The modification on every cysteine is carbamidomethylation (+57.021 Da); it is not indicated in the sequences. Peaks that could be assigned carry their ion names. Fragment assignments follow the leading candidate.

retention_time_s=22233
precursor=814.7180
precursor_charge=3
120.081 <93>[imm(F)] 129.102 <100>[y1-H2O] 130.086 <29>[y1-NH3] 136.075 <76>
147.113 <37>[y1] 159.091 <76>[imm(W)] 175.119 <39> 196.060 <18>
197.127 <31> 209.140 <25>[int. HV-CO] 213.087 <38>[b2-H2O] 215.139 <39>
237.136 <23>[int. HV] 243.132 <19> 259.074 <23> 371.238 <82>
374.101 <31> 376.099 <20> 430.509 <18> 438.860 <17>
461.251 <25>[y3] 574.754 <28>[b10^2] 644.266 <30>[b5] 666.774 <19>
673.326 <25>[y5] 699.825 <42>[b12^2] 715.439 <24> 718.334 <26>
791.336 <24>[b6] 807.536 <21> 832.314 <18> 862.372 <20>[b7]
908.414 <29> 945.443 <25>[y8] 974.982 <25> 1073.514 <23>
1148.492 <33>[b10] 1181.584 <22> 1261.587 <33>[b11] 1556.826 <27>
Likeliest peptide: [Acetyl]-STFEHFATNAIHVGQSPDQWK (99%)

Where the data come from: The origin of the sample is Trichoplax sp. H2. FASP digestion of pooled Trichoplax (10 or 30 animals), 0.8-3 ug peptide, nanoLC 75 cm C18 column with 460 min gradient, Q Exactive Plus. The sample: material: whole animals. The protein sample was treated with trypsin for digestion. The fragmentation method was HCD.